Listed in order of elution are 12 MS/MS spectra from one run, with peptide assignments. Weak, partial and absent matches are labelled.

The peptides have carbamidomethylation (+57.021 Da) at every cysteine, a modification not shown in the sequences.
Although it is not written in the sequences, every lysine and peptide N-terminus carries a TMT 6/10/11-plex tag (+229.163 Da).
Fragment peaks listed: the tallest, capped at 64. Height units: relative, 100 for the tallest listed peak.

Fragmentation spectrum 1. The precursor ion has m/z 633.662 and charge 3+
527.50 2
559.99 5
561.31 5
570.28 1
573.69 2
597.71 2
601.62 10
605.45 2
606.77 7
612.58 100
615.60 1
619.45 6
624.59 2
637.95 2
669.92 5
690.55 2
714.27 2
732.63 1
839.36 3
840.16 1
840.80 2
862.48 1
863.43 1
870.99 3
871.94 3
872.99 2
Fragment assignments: 605.45 -> y8++; 669.92 -> y9++ +E; 561.31 -> b3 +SED; 559.99 -> b6++ +EAK
First choice: SEDEAKFPTM[Oxidation]NR (0.90)
PTMs: oxidation on M10 | Intensity explained: 10% | Cleavages seen: 3 of 11

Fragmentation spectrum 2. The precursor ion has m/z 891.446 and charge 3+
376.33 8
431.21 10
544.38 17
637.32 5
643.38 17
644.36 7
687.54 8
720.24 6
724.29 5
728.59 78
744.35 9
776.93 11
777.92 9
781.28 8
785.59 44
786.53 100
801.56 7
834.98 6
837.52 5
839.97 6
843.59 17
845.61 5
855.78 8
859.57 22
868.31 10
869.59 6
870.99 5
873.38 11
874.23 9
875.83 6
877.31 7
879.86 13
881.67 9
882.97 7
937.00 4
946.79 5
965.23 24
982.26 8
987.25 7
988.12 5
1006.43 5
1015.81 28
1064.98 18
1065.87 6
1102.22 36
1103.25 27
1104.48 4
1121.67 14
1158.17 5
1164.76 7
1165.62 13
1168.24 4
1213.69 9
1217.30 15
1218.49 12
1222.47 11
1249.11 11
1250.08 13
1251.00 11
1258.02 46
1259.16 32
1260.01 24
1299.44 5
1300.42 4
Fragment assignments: 376.33 -> y1 +K; 637.32 -> y4 +SSS; 724.29 -> y5 +S; 781.28 -> y6 +G; 868.31 -> y7 +S; 982.26 -> y8 +N; 1299.44 -> y11 +MSV; 728.59 -> y12++ +R; 785.59 -> y13++ +D; 843.59 -> y14++ +D; 1015.81 -> y18++; 1064.98 -> y19++ +V; 1121.67 -> y20++ +L; 431.21 -> b2 +NS; 544.38 -> b3 +L; 643.38 -> b4 +V; 744.35 -> b5 +T; 987.25 -> b8 +GGE; 1102.22 -> b9 +D; 1217.30 -> b10 +D; 687.54 -> b11++ +R; 1006.43 -> y18-H2O++; 776.93 -> y13-H2O++ or y21+++; 965.23 -> y17++ or y8-NH3; 644.36 -> b4 M+1; 988.12 -> b8 M+1; 1103.25 -> b9 M+1; 1218.49 -> b10 M+1; 1300.42 -> y11 M+1
First choice: NSLVTGGEDDRMSVNSGSSSSK (0.99)
PTMs: only the fixed ones | Intensity explained: 50% | Cleavages seen: 14 of 21

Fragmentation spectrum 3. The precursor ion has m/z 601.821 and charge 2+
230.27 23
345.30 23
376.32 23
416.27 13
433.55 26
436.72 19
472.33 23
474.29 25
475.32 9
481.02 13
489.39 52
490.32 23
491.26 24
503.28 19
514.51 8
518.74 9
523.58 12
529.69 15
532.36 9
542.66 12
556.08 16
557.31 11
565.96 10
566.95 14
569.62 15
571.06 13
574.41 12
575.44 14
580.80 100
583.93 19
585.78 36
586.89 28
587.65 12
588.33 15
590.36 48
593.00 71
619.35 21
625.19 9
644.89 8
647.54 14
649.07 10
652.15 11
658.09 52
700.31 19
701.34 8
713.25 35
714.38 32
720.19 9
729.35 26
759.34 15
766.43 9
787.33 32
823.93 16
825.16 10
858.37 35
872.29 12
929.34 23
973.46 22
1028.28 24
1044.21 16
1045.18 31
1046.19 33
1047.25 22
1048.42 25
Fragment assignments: 345.30 -> y3 +AVR; 474.29 -> y4 +E; 700.31 -> y6 +PE; 787.33 -> y7 +S; 416.27 -> b1 +W; 503.28 -> b2 +S; 729.35 -> b4 +PE; 858.37 -> b5 +E; 929.34 -> b6 +A; 1028.28 -> b7 +V; 593.00 -> precursor-H2O++; 701.34 -> y6 M+1
First choice: WSPEEAVR (0.99)
PTMs: only the fixed ones | Intensity explained: 23% | Cleavages seen: 6 of 7

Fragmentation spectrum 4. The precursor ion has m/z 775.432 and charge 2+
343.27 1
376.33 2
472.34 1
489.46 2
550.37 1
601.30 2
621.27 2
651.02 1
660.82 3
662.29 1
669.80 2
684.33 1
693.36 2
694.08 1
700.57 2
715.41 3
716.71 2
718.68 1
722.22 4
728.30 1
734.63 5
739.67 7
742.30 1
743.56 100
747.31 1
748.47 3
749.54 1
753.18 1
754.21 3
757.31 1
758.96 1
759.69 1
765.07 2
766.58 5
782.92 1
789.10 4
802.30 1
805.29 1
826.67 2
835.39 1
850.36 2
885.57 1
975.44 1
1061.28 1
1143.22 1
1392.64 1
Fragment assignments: 489.46 -> y2 +LK; 715.41 -> y4 +PE; 748.47 -> b4; 766.58 -> precursor-H2O++; 749.54 -> b4 M+1
First choice: IEEM[Oxidation]SPELK (0.90)
PTMs: oxidation on M4 | Intensity explained: 7% | Cleavages seen: 3 of 8

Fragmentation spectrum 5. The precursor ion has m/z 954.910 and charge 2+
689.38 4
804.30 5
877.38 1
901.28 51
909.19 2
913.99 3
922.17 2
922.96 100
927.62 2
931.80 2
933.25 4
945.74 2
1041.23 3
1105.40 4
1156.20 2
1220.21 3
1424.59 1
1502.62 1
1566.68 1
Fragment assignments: 1105.40 -> y8; 1220.21 -> y9 +D; 689.38 -> b4; 804.30 -> b5 +D; 933.25 -> b6 +E; 1424.59 -> b10
First choice: LCADDECSMLM[Oxidation]YR (0.80); LCADDECSM[Oxidation]LMYR (0.05)
The site of the modification is ambiguous.

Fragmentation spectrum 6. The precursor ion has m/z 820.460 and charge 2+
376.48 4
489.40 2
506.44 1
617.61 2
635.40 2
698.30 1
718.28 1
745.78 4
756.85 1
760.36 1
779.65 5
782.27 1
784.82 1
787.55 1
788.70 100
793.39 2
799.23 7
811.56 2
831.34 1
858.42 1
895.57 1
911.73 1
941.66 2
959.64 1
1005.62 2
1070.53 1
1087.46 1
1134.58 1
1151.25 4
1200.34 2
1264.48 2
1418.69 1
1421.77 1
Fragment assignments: 376.48 -> y1 +K; 745.78 -> y4 +QQI; 635.40 -> b3 +FEE; 811.56 -> precursor-H2O++
First choice: FEEM[Oxidation]IQQIK (0.90)
PTMs: oxidation on M4 | Intensity explained: 8% | Cleavages seen: 3 of 8

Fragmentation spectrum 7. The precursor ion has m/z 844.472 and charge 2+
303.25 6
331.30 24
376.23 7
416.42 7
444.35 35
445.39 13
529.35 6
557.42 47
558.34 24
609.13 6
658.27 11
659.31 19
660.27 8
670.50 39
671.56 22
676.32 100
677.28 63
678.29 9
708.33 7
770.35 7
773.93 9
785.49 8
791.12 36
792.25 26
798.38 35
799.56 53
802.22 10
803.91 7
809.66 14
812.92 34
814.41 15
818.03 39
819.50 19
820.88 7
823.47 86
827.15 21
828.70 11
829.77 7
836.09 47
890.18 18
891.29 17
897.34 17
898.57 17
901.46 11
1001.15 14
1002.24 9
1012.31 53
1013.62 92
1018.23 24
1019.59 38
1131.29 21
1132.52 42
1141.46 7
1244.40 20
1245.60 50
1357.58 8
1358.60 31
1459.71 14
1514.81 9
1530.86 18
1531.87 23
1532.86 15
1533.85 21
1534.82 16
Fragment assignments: 676.32 -> y5; 791.12 -> y6 +D; 890.18 -> y7 +V; 1018.23 -> y8 +Q; 1244.40 -> y10 +LL; 1357.58 -> y11 +I; 331.30 -> b1 +T; 444.35 -> b2 +I; 557.42 -> b3 +L; 670.50 -> b4 +L; 798.38 -> b5 +Q; 658.27 -> y5-H2O; 659.31 -> y5-NH3; 303.25 -> a1; 416.42 -> a2; 529.35 -> a3; 770.35 -> a5; 445.39 -> b2 M+1; 660.27 -> y5-NH3 M+1; 671.56 -> b4 M+1
First choice: TILLQVDQNCVR (0.99)
PTMs: only the fixed ones | Intensity explained: 31% | Cleavages seen: 7 of 11

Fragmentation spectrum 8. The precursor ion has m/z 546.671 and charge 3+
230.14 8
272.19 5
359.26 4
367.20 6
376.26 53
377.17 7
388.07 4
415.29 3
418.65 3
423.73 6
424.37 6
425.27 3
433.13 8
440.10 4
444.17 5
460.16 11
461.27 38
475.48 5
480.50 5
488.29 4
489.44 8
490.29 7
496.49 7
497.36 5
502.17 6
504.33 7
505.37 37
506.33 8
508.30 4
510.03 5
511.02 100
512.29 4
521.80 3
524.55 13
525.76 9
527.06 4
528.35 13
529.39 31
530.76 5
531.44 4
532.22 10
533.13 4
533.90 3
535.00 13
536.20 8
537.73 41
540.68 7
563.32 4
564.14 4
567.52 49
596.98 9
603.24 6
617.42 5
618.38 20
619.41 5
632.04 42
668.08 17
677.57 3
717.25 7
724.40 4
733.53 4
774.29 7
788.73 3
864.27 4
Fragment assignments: 376.26 -> y1 +K; 505.37 -> y2 +E; 618.38 -> y3 +L; 367.20 -> b1 +H; 461.27 -> b7++; 511.02 -> b8++ +V; 567.52 -> b9++ +L; 632.04 -> b10++ +E; 377.17 -> y1 M+1; 506.33 -> y2 M+1; 619.41 -> y3 M+1
First choice: HPSLSIGVLEK (0.99)
PTMs: only the fixed ones | Intensity explained: 49% | Cleavages seen: 5 of 10

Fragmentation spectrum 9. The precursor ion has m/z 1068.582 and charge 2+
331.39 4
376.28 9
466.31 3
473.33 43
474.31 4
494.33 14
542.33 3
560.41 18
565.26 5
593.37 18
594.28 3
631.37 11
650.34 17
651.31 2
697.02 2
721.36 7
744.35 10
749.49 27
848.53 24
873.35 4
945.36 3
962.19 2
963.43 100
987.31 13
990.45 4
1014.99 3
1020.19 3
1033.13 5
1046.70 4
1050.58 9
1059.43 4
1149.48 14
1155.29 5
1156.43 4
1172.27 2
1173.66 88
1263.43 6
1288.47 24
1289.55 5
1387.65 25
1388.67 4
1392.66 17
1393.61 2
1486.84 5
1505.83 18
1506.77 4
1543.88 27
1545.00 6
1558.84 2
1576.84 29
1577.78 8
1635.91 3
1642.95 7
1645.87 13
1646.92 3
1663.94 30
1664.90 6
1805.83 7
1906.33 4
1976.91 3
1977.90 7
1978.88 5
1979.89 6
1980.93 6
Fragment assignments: 376.28 -> y1 +K; 473.33 -> y2 +P; 560.41 -> y3 +S; 631.37 -> y4 +A; 1173.66 -> y9; 1288.47 -> y10 +D; 1387.65 -> y11 +V; 1486.84 -> y12 +V; 1543.88 -> y13 +G; 1642.95 -> y14 +V; 1805.83 -> y15 +Y; 331.39 -> b1 +T; 494.33 -> b2 +Y; 593.37 -> b3 +V; 650.34 -> b4 +G; 749.49 -> b5 +V; 848.53 -> b6 +V; 963.43 -> b7 +D; 1149.48 -> b9 +GE; 1392.66 -> b11 +NE; 1505.83 -> b12 +L; 1576.84 -> b13 +A; 1663.94 -> b14 +S; 542.33 -> y3-H2O; 1558.84 -> b13-H2O; 1645.87 -> b14-H2O; 466.31 -> a2; 565.26 -> a3; 721.36 -> a5; 1635.91 -> a14; 744.35 -> y5 or y12++; 474.31 -> y2 M+1; 594.28 -> b3 M+1; 651.31 -> b4 M+1; 1289.55 -> y10 M+1; 1388.67 -> y11 M+1; 1393.61 -> b11 M+1; 1506.77 -> b12 M+1; 1545.00 -> y13 M+1; 1577.78 -> b13 M+1; 1664.90 -> b14 M+1
First choice: TYVGVVDGENELASPK (0.99)
PTMs: only the fixed ones | Intensity explained: 86% | Cleavages seen: 13 of 15

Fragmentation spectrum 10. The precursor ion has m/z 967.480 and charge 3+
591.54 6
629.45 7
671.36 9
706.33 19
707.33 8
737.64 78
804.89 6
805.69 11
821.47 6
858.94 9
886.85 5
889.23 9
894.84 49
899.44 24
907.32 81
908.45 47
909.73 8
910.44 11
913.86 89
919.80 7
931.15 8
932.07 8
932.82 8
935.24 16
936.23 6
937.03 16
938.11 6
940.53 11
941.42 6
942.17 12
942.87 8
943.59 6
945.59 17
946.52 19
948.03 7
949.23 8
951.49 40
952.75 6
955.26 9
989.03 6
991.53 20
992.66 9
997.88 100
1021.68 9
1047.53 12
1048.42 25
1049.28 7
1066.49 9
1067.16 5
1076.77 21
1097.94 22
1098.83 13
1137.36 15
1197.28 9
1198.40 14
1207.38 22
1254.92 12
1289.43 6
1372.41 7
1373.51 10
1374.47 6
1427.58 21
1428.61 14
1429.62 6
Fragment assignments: 1427.58 -> y12; 1097.94 -> y19++; 1254.92 -> y22++ +VVD; 706.33 -> b4; 629.45 -> b9++; 737.64 -> b11++ +TD; 858.94 -> b13++ +LE; 910.44 -> y16-H2O++; 889.23 -> b6-H2O or y8-H2O; 907.32 -> y8 or b6; 997.88 -> y17++ or b15++; 707.33 -> b4 M+1; 1428.61 -> y12 M+1
First choice: YVVDNSRPPTDLEYDPLSNYSAR (0.90)
PTMs: only the fixed ones | Intensity explained: 35% | Cleavages seen: 5 of 22

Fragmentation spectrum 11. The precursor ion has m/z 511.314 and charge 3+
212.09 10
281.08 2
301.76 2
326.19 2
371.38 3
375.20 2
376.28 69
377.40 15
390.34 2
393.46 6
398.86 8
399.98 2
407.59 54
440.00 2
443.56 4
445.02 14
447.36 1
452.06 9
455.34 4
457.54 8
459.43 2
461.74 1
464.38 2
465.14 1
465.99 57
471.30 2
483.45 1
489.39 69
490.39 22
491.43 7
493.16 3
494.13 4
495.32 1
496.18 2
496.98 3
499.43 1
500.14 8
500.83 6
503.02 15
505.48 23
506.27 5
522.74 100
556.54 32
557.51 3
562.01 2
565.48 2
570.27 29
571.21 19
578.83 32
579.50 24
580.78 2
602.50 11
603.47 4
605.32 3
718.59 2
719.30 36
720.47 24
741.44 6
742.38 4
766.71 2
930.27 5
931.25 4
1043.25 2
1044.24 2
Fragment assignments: 376.28 -> y1 +K; 489.39 -> y2 +I; 602.50 -> y3 +L; 407.59 -> y5++ +PN; 605.32 -> b3 +FEV; 719.30 -> b4 +N; 465.99 -> b6++ +PN; 522.74 -> b7++ +L; 471.30 -> y2-H2O; 578.83 -> b8++ or y8++; 377.40 -> y1 M+1; 490.39 -> y2 M+1; 603.47 -> y3 M+1
First choice: FEVNPNLIK (0.99)
PTMs: only the fixed ones | Intensity explained: 59% | Cleavages seen: 5 of 8

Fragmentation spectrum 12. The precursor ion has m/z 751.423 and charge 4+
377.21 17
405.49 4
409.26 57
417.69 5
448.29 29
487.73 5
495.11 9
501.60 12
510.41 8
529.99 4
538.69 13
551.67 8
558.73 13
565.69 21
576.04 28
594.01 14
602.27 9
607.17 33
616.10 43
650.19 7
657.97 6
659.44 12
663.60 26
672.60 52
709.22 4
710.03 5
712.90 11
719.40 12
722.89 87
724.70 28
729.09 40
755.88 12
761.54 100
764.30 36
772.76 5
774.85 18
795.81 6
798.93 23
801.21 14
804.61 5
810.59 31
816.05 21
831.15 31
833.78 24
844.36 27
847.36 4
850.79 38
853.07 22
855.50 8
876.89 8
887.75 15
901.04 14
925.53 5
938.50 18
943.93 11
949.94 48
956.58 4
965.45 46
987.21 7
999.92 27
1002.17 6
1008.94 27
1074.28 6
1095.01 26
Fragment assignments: 850.79 -> y5; 774.85 -> y11++; 831.15 -> y12++ +I; 887.75 -> y13++ +I; 938.50 -> y14++ +T; 1002.17 -> y15++ +Q; 1095.01 -> y17++ +GQ; 764.30 -> b10++; 844.36 -> b11++ +C; 965.45 -> b13++ +IE; 1008.94 -> b14++ +S; 853.07 -> b18+++; 855.50 -> b4-NH3; 672.60 -> a2
First choice: KIDGQQTIIACIESHQFQAK (0.99)
PTMs: only the fixed ones | Intensity explained: 28% | Cleavages seen: 12 of 19

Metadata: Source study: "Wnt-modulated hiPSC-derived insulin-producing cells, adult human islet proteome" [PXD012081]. organism=Homo sapiens. Sample conditions: run type: fraction series; material: hiPSC-derived pancreatic endocrine cells and adult pancreatic islets (mixed in TMT pool); extract: basic pH reversed-phase peptide fraction. Cleavage enzyme: trypsin. Acquisition: CID on Orbitrap Fusion. The fragment scans are low resolution (about ±0.5 m/z).